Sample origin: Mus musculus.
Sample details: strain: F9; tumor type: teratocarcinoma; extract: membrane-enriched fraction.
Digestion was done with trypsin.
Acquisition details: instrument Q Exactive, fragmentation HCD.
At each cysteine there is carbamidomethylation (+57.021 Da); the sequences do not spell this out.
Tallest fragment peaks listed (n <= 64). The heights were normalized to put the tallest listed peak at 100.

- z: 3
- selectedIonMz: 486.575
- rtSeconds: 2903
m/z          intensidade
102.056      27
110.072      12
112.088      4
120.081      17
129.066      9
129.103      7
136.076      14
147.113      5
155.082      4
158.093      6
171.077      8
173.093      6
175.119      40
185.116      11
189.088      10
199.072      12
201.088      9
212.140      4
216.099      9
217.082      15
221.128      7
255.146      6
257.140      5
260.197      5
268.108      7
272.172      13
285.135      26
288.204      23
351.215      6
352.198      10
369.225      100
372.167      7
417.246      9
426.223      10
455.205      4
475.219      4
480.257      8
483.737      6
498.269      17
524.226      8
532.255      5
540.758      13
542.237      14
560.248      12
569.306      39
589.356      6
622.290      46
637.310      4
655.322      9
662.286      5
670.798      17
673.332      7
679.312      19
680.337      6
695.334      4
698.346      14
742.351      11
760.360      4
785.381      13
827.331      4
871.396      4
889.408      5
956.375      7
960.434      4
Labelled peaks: y1 (175.119), y2 (272.172), y3 (369.225), y3++ (185.116), y4 (498.269), y5 (569.306), y6 (698.346), y7 (785.381), b2 (285.135), b3 (372.167), b5 (560.248), b6 (673.332), b7 (760.360), b8 (889.408), y1-NH3 (158.093), y2-NH3 (255.146), y3-H2O (351.215), y3-NH3 (352.198), y4-H2O (480.257), y6-H2O (680.337), b4-H2O (455.205), b5-H2O (542.237), b6-H2O (655.322), b7-H2O (742.351), b8-H2O (871.396), a2 (257.140), a5 (532.255), internal ST-H2O (171.077), internal EA-CO (173.093), internal ST (189.088), internal SE-H2O (199.072), internal EA (201.088), internal SE (217.082), imm. E (102.056), imm. H (110.072), imm. R-NH3 (112.088), imm. F (120.081)
Best match: FHSTSISEAEPPR
Chance of being right: 99%
Also possible: none in contention
Source protein: L-threonine 3-dehydrogenase, mitochondrial (Tdh, Q8K3F7) | Taxon: Mus musculus | Precursor neutral mass: 1456.703 Da | Specificity: one end was not made by the enzyme | Order taken from the database: F1-H2, T4-S5